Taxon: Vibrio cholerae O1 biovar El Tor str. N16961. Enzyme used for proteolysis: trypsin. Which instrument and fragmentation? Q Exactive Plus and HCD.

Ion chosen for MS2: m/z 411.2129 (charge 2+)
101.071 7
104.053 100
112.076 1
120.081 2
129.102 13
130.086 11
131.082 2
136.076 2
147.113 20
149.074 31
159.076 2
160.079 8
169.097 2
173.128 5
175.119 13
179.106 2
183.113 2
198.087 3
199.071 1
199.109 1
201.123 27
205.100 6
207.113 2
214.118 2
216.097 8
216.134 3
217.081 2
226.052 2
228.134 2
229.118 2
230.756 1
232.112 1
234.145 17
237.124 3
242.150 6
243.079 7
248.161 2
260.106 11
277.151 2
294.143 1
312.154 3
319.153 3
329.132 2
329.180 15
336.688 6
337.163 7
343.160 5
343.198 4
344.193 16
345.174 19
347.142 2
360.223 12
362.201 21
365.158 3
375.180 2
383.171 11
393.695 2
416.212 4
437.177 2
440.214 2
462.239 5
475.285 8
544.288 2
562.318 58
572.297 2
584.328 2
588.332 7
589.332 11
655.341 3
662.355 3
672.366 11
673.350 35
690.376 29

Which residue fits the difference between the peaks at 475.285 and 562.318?
Measured gap 87.033 versus residue mass 87.032: a match to serine (S).

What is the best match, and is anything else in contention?
MQSIQSK - 0.99

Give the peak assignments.
Imm-Q at 101.071, Imm-M at 104.053, y1-H2O at 129.102, y1-NH3 at 130.086, y1 at 147.113, internal SI-CO at 173.128, internal SI-H2O at 183.113, internal QS-H2O at 198.087, internal SI at 201.123, internal QS at 216.097, y2-H2O at 216.134, a2 at 232.112, y2 at 234.145, internal IQ at 242.150, b2-NH3 at 243.079, b2 at 260.106, internal QSI at 329.180, y6-H2O²⁺ at 336.688, y3-H2O at 344.193, y3-NH3 at 345.174, y3 at 362.201, internal SIQS at 416.212, y4 at 475.285, y5 at 562.318, y6-H2O at 672.366, y6-NH3 at 673.350, y6 at 690.376

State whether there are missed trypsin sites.
It has none.

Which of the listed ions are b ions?
b2.

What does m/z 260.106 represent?
Peak at m/z 260.106, assigned b2: the first 2 residues (MQ), charge 1+.

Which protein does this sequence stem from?
Iron-sulfur cluster carrier protein (VC_1037, Q9KT68), residues 25 to 31.